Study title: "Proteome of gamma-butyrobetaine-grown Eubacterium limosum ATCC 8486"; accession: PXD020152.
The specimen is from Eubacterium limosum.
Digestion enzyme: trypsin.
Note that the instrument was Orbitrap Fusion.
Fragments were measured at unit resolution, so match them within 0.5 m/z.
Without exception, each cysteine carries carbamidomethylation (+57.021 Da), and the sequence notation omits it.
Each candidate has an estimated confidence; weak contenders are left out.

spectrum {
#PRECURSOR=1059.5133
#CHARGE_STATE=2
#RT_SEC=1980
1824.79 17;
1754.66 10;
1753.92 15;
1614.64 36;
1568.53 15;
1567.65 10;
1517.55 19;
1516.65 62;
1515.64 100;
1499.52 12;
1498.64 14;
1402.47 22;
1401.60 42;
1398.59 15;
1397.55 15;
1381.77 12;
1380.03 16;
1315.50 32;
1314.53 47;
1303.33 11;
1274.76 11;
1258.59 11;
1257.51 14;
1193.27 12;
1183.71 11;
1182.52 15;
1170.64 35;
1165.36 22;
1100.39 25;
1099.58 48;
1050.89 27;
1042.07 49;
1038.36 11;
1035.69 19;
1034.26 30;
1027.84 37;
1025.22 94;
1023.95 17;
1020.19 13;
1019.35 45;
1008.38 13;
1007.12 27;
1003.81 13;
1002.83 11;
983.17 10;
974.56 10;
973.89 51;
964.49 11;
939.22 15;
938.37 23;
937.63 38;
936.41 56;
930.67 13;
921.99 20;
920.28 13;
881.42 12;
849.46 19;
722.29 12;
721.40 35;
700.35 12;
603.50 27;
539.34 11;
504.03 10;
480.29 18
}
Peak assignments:
480.29 → y4
721.40 → y7 +GLA
849.46 → y8 +Q
936.41 → y9 +S
1099.58 → y10 +Y
1170.64 → y11 +A
1257.51 → y12 +S
1314.53 → y13 +G
1401.60 → y14 +S
1515.64 → y15 +N
1614.64 → y16 +V
973.89 → y19(2+) +AM(+15.99)L
504.03 → b5
603.50 → b6 +V
1019.35 → b11
1182.52 → b12 +Y
1397.55 → b14 +SQ
1567.65 → b16 +GL
1753.92 → b18 +AD
1824.79 → b19 +A
1498.64 → y15-17
700.35 → b7-17
1165.36 → b12-17
722.29 → y7+i
1020.19 → b11+i
1100.39 → y10+i
1183.71 → b12+i
1258.59 → y12+i
1315.50 → y13+i
1398.59 → b14+i
1402.47 → y14+i
1499.52 → y15-17+i
1516.65 → y15+i
Rank 1: TAAM(+15.99)LVNSGSAYSQGLADAFK [firm]
Modified residues: oxidation on M4 | Molecular formula: C91H144N24O32S | Calculated monoisotopic mass: 2117.0099 Da | Intensity explained: 59% | Bonds covered: 15 of 20 | Neutral mass: 2117.012 Da | Order taken from the database: T1-A2, A3-L5, G15-L16, F20-K21